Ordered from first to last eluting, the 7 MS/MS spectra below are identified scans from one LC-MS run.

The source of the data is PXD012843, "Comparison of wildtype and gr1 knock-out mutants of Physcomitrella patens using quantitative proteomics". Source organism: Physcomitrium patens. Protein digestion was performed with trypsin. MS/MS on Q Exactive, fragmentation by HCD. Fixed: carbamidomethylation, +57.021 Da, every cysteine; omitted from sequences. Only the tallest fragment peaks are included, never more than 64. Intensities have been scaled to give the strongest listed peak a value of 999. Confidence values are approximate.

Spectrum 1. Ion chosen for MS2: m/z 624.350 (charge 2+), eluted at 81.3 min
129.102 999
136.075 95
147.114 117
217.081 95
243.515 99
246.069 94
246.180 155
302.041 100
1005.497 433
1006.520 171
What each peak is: [(147.114, "y1"), (246.180, "y2"), (1005.497, "y9"), (129.102, "y1-H2O")]
Likeliest peptide: KITDEVVSEVK at M+1
Confidence: very likely
Molecular formula: C54H95N13O20
Cleavages seen: 3 of 10

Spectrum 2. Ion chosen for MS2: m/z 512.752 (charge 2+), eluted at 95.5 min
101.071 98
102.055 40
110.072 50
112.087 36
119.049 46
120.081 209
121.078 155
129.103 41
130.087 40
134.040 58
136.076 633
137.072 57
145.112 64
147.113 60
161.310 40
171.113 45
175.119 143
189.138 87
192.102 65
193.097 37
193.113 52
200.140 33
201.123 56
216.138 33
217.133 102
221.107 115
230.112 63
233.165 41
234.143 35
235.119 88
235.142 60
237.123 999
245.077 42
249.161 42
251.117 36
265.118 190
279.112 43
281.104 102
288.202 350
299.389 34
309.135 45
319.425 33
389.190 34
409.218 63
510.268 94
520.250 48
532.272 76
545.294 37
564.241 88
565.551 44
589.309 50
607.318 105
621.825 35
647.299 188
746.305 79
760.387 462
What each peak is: [(175.119, "y1"), (288.202, "y2"), (532.272, "y4"), (647.299, "y5"), (760.387, "y6"), (265.118, "b2"), (237.123, "a2"), (245.077, "internal DE"), (102.055, "imm. E"), (112.087, "imm. R-NH3"), (136.076, "imm. Y")]
Likeliest peptide: TYLDEDLR
Confidence: near certain
Molecular formula: C44H69N11O17
Cleavages seen: 5 of 7

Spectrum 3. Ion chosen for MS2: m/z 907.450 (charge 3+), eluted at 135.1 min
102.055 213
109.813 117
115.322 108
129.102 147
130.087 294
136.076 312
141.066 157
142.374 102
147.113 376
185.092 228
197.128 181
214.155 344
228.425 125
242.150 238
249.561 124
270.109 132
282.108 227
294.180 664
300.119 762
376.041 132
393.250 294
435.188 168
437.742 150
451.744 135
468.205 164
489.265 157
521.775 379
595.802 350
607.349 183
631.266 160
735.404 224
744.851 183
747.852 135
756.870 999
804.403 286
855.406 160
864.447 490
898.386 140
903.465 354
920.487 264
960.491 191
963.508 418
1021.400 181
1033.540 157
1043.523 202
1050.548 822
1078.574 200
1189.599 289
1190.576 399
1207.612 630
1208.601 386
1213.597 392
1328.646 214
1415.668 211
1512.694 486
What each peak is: [(147.113, "y1"), (294.180, "y2"), (393.250, "y3"), (197.128, "y3²⁺"), (607.349, "y5"), (735.404, "y6"), (864.447, "y7"), (963.508, "y8"), (1050.548, "y9"), (1213.597, "y10"), (1328.646, "y11"), (1415.668, "y12"), (1512.694, "y13"), (756.870, "y13²⁺"), (242.150, "b2"), (920.487, "b8"), (489.265, "b9²⁺"), (1078.574, "b10"), (1207.612, "b11"), (129.102, "y1-H2O"), (130.087, "y1-NH3"), (1033.540, "y9-NH3"), (747.852, "y13-H2O²⁺"), (804.403, "b7-NH3"), (903.465, "b8-NH3"), (451.744, "b8-H2O²⁺"), (960.491, "b9-NH3"), (1189.599, "b11-H2O"), (1190.576, "b11-NH3"), (595.802, "b11-NH3²⁺"), (744.851, "b14-H2O²⁺"), (214.155, "a2"), (185.092, "internal PS"), (282.108, "internal PSD-H2O"), (300.119, "internal PSD"), (102.055, "imm. E"), (136.076, "imm. Y")]
Likeliest peptide: QLISHQNVGTEPSDYSVEQDVVFK at M+1
Confidence: near certain
Molecular formula: C119H183N31O42
Cleavages seen: 16 of 23

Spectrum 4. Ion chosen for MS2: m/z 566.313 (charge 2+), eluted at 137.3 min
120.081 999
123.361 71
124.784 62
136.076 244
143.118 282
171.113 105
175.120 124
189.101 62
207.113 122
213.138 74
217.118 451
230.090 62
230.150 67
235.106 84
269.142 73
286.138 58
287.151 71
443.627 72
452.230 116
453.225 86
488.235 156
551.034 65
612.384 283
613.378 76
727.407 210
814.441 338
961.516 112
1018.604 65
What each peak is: [(175.120, "y1"), (612.384, "y6"), (727.407, "y7"), (814.441, "y8"), (961.516, "y9"), (171.113, "b2"), (143.118, "a2"), (207.113, "internal FS-CO"), (235.106, "internal FS"), (120.081, "imm. F")]
Likeliest peptide: GLFSDGPVAIR
Confidence: near certain
Molecular formula: C51H82N14O15
Cleavages seen: 5 of 10

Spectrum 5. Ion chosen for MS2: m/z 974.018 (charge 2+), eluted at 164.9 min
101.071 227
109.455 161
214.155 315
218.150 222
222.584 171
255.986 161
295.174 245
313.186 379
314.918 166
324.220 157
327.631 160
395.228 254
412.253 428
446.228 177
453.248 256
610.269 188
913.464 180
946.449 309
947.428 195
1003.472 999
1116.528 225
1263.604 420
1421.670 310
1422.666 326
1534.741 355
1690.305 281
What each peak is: [(218.150, "y2"), (946.449, "y9"), (1003.472, "y10"), (1263.604, "y12"), (1421.670, "y14"), (313.186, "b3"), (412.253, "b4"), (295.174, "b3-H2O"), (395.228, "b4-NH3"), (101.071, "a1"), (214.155, "a2"), (1422.666, "y14 M+1")]
Likeliest peptide: QIAVLSAFLGPDQSATEAK at M+1
Confidence: very likely
Molecular formula: C86H140N22O29
Cleavages seen: 7 of 18

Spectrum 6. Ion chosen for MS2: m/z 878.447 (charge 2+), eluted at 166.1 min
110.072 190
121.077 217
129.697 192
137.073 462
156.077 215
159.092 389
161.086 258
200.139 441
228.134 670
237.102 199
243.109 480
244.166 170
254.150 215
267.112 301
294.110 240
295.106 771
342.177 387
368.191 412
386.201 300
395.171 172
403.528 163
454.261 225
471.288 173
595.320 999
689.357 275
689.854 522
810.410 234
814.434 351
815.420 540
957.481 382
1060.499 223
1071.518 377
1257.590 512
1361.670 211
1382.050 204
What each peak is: [(156.077, "y1"), (243.109, "y2"), (342.177, "y3"), (595.320, "y6"), (810.410, "y8"), (957.481, "y9"), (1071.518, "y10"), (1257.590, "y11"), (228.134, "b2"), (386.201, "b4"), (368.191, "b4-H2O"), (200.139, "a2"), (254.150, "internal PGV"), (110.072, "imm. H"), (159.092, "imm. W")]
Likeliest peptide: NLTGIWNFTNPGVVSH
Confidence: near certain
Molecular formula: C80H118N22O23
Cleavages seen: 10 of 15

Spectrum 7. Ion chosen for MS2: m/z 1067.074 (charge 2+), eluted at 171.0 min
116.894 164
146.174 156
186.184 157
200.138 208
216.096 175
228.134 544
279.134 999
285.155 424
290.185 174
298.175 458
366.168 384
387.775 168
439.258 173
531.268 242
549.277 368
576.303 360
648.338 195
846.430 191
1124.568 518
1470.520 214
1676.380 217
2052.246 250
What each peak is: [(279.134, "y2"), (366.168, "y3"), (576.303, "y5"), (1124.568, "y11"), (228.134, "b2"), (285.155, "b3"), (200.138, "a2"), (298.175, "internal TVP"), (549.277, "internal PGHGTV")]
Likeliest peptide: NIGIGLDQVVPGHGTVPLSPY
Confidence: very likely
Molecular formula: C97H153N25O29
Cleavages seen: 6 of 20